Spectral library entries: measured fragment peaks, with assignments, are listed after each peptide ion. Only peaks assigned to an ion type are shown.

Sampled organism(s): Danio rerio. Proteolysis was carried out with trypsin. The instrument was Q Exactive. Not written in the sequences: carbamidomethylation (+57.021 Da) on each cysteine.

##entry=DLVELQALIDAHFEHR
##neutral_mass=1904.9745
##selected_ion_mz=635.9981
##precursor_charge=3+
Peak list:
175.1186 : 0.198 "y(1)" | 185.1284 : 0.054 "internal-AL" | 185.1647 : 0.055 "internal-LV-28" | 200.1031 : 0.051 "internal-QA" |
201.1229 : 1.000 "a(2)" | 213.1595 : 0.045 "internal-LV" | 215.1392 : 0.104 "internal-EL-28" | 225.1227 : 0.106 "internal-EL-18" |
229.1178 : 0.651 "b(2)" | 242.1495 : 0.125 "internal-LQ" | 243.1334 : 0.046 "internal-EL" | 312.1778 : 0.160 "y(2)" |
328.1854 : 0.081 "b(3)" | 342.2018 : 0.044 "internal-LVE" | 353.1807 : 0.095 "internal-ELQ-18" | 371.1904 : 0.054 "internal-ELQ" |
398.6959 : 0.044 "y(6)^2" | 441.2191 : 0.062 "y(3)" | 442.2264 : 0.099 "internal-ELQA" | 456.2100 : 0.059 "y(7)^2" |
512.7515 : 0.060 "y(8)^2" | 588.2884 : 0.112 "y(4)" | 604.8118 : 0.129 "y(10)^2" | 660.3270 : 0.172 "y(11)-17^2" |
725.3481 : 0.148 "y(5)" | 781.3969 : 0.053 "y(13)-17^2" | 796.3809 : 0.246 "y(6)" | 911.4108 : 0.311 "y(7)" |
1024.4954 : 0.287 "y(8)" | 1137.5743 : 0.142 "y(9)" | 1208.6165 : 0.198 "y(10)"
Posterior probability: 99%

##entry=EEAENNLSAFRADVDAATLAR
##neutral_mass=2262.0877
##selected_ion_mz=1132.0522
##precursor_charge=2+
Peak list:
157.1086 : 0.038 "y(1)-18" | 158.0912 : 0.043 "y(1)-17" | 175.1188 : 0.354 "y(1)" | 215.1396 : 0.047 "internal-TL" |
229.1301 : 0.052 "y(2)-17" | 241.0811 : 0.038 "b(2)-18" | 246.1560 : 0.041 "y(2)" | 312.1189 : 0.041 "b(3)-18" |
342.2132 : 0.049 "y(3)-17" | 460.2870 : 0.043 "y(4)" | 531.3216 : 0.038 "y(5)" | 602.3616 : 1.000 "y(6)" |
669.2452 : 0.043 "b(6)-18" | 670.2379 : 0.034 "b(6)-17" | 717.3832 : 0.047 "y(7)" | 765.3456 : 0.035 "b(14)-17^2" |
788.9219 : 0.036 "y(15)^2" | 816.4577 : 0.464 "y(8)" | 902.9725 : 0.174 "y(17)^2" | 931.4869 : 0.047 "y(9)" |
967.4954 : 0.044 "y(18)^2" | 994.4977 : 0.035 "y(19)-17^2" | 1002.5259 : 0.130 "y(10)" | 1003.0096 : 0.264 "y(19)^2" |
1059.0154 : 0.043 "y(20)-17^2" | 1067.5168 : 0.109 "y(20)^2" | 1123.0465 : 0.890 "prec-18^2" | 1141.5839 : 0.035 "y(11)-17" |
1261.5867 : 0.043 "b(11)" | 1288.6591 : 0.064 "y(12)-17" | 1359.7015 : 0.050 "y(13)-17" | 1430.6143 : 0.047 "b(13)-17" |
1446.7378 : 0.096 "y(14)-17" | 1447.6533 : 0.357 "b(13)" | 1546.7260 : 0.034 "b(14)" | 1643.7272 : 0.041 "b(15)-18" |
1644.7191 : 0.076 "b(15)-17" | 1661.7449 : 0.519 "b(15)" | 1803.8120 : 0.038 "b(17)" | 2060.9836 : 0.041 "a(20)" |
2088.9980 : 0.069 "b(20)"
Posterior probability: 99%

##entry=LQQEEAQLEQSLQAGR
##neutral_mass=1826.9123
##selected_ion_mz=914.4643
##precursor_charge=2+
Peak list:
129.0658 : 0.100 "internal-AG" | 175.1189 : 0.308 "y(1)" | 200.1029 : 0.139 "internal-AQ" | 225.1233 : 0.160 "b(2)-17" |
232.1398 : 0.294 "y(2)" | 240.0974 : 0.210 "internal-QE-18" | 242.1492 : 0.745 "b(2)" | 257.1238 : 0.151 "internal-QQ" |
258.1075 : 0.512 "internal-QE" | 303.1771 : 0.323 "y(3)" | 353.1820 : 0.159 "b(3)-17" | 369.1401 : 0.192 "internal-QEE-18" |
370.2065 : 0.241 "b(3)" | 371.1934 : 0.112 "internal-QLE" | 387.1516 : 0.183 "internal-QEE" | 431.2342 : 0.401 "y(4)" |
499.2531 : 0.126 "b(4)" | 544.3207 : 0.180 "y(5)" | 631.3512 : 0.518 "y(6)" | 682.3091 : 0.104 "b(6)-17" |
699.3372 : 0.162 "b(6)" | 742.3807 : 0.103 "y(7)-17" | 759.4098 : 0.639 "y(7)" | 784.8887 : 0.182 "y(14)-18^2" |
848.9175 : 0.146 "y(15)-18^2" | 888.4520 : 0.988 "y(8)" | 1001.5342 : 1.000 "y(9)" | 1111.5876 : 0.127 "y(10)-18" |
1129.5955 : 0.792 "y(10)" | 1200.6272 : 0.934 "y(11)" | 1329.6697 : 0.638 "y(12)" | 1458.7081 : 0.539 "y(13)" |
1568.7690 : 0.095 "y(14)-18" | 1569.7505 : 0.263 "y(14)-17" | 1586.7850 : 0.402 "y(14)"
Posterior probability: 99%

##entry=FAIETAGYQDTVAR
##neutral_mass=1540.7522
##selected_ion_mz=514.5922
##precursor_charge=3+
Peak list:
120.0808 : 0.553 "F immonium" | 136.0755 : 1.000 "Y immonium" | 175.1187 : 0.374 "y(1)" | 191.1177 : 0.086 "a(2)" |
219.1133 : 0.113 "b(2)" | 246.1560 : 0.103 "y(2)" | 298.1389 : 0.135 "internal-DTV-18" | 316.1500 : 0.061 "internal-DTV" |
336.1769 : 0.088 "y(6)-18^2" | 345.2232 : 0.105 "y(3)" | 446.2716 : 0.249 "y(4)" | 561.2980 : 0.442 "y(5)" |
672.3308 : 0.224 "b(7)-18" | 689.3574 : 0.206 "y(6)" | 909.4380 : 0.066 "y(8)"
Posterior probability: 99%